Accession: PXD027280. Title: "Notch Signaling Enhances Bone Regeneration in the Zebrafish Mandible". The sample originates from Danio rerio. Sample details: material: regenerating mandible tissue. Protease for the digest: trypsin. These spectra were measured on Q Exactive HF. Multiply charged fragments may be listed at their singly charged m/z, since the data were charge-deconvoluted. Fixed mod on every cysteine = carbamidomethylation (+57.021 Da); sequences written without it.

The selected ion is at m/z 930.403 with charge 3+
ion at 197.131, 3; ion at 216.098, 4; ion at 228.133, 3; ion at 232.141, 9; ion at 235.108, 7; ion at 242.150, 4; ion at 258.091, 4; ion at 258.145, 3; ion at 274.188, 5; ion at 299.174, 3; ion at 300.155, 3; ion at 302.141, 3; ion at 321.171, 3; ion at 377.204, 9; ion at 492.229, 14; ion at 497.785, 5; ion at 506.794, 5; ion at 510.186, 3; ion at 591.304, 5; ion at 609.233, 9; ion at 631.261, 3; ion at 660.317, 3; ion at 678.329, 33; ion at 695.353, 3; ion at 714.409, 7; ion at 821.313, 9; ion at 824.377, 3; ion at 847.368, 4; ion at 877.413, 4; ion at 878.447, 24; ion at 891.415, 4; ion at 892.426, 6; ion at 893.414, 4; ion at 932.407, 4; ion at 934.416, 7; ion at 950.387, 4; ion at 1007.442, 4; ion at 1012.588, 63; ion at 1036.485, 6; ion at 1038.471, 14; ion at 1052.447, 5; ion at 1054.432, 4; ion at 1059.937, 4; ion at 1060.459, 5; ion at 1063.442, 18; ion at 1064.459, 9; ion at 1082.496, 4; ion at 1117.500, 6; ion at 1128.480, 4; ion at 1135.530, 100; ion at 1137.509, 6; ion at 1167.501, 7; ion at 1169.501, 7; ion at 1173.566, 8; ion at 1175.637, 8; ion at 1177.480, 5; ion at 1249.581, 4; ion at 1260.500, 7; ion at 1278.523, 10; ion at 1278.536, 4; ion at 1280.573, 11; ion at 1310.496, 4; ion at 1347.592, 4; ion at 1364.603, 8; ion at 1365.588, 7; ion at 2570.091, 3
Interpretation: TPYSCPDLENTFDNPCSLSVDTEK [99%]
Organism: Danio rerio | Residues the ladder does not order: T1-C5, P6-D7, S17-L18, T22-K24
Ion assignments: int(NT) (216.098) | int(CP) (258.091) | y2-18 (258.145) | y3 (377.204) | y4 (492.229) | y5 (591.304) | b5 (609.233) | y6-18 (660.317) | y6 (678.329) | b7 (821.313) | y8 (878.447) | b8 (934.416) | y9 (1038.471) | b9 (1063.442) | y10-18 (1117.500) | y10 (1135.530) | b10 (1177.480) | y11 (1249.581) | b11-18 (1260.500) | b11 (1278.536) | y12-17 (1347.592) | y12 (1364.603)